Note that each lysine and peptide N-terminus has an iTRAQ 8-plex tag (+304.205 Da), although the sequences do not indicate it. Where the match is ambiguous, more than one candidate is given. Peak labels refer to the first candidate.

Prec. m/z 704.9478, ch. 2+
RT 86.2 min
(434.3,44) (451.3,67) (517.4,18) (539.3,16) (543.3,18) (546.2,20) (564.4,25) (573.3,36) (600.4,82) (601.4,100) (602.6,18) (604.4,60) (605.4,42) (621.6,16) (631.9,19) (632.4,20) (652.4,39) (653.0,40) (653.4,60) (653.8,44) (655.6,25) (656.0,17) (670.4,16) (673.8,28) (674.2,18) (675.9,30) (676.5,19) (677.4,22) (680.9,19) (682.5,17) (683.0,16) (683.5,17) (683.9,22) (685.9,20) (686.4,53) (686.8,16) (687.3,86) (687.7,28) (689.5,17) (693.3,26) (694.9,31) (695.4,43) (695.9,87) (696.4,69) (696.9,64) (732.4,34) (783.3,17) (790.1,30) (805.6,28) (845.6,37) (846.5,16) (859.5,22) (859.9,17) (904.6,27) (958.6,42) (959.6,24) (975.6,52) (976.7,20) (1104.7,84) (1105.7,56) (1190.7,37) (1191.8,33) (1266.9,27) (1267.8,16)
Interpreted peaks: y(1) +K (451.3) | y(2) +L (564.4) | y(3) +L (677.4) | y(4) +Q (805.6) | y(5) +V (904.6) | y(6) +A (975.6) | b(1) +E (434.3) | b(3) +AV (604.4) | b(4) +Q (732.4) | b(5) +L (845.6) | b(6) +L (958.6) | p-H2O(2+) (695.9) | b(5) M+1 (846.5) | b(6) M+1 (959.6) | y(6) M+1 (976.7)
Best candidate: EAVQLLK (98%)
Mods: only the fixed ones
Molecular formula: C50[13C]14H113N15[15N]2O17
Theoretical neutral mass: 1407.8911 Da
Mass error: -7.1 ppm
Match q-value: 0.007
Measured neutral mass: 1407.881 Da
Order taken from the database: none

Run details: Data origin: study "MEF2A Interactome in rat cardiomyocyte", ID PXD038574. The sample analysed here came from Rattus norvegicus. Anti-Flag magnetic bead IP, acidic elution, trypsin digestion, iTRAQ 6-plex labelling, pooled, C18 desalting and high-pH reversed-phase fractionation; nano-LC C18 on Orbitrap Fusion with SPS-MS3 quantification. Sample details: strain: Sprague Dawley; material: primary neonatal cardiomyocytes; treatment: anti-Flag immunoprecipitation; medium: DMEM/F12 with 10% fetal bovine serum; mixed conditions: 3 Flag-MEF2A transfected and 3 non-transfected control IPs. Proteolysis was carried out with trypsin. The instrument was Orbitrap Fusion, and the fragmentation method was CID. Fragment masses are of low resolution, good to about 0.5 m/z.